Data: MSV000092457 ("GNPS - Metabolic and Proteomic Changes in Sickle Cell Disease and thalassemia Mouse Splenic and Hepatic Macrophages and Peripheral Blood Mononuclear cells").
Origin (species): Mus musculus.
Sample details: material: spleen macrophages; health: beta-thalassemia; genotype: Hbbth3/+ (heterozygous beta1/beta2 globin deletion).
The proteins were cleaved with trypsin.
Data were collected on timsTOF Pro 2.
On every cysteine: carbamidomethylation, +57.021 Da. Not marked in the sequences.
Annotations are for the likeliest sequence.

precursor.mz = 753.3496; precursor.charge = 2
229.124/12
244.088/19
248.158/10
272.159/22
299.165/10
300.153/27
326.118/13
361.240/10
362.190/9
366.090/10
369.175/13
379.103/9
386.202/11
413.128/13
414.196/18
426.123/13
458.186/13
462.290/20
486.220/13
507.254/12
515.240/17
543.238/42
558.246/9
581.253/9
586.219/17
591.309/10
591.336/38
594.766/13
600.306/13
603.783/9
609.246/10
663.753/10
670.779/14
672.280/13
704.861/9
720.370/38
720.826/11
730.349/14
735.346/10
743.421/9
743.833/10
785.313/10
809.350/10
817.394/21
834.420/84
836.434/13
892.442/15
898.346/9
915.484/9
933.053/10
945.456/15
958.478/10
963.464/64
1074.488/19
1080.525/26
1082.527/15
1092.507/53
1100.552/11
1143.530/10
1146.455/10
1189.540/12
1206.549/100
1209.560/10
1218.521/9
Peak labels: 248.158 (y2 +TK), 361.240 (y3 +I), 462.290 (y4 +T), 591.336 (y5 +E), 720.370 (y6 +E), 834.420 (y7 +N), 963.464 (y8 +E), 1092.507 (y9 +E), 1206.549 (y10 +N), 603.783 (y10(2+)), 300.153 (b3 +ADI), 414.196 (b4 +N), 543.238 (b5 +E), 672.280 (b6 +E), 817.394 (y7-NH3), 945.456 (y8-H2O), 1074.488 (y9-H2O), 1189.540 (y10-NH3), 594.766 (y10-H2O(2+)), 898.346 (b8-NH3), 272.159 (a3), 386.202 (a4), 515.240 (a5), 486.220 (internal INEE)
Best candidate: ADINEENEETITK - 0.99
Share of listed intensity explained: 59%; Bond coverage: 9 of 12; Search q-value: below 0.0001; Protein's organism: Mus musculus; Measured neutral mass: 1504.685 Da; Order not fixed by the main ion series: A1-I3, T12-K13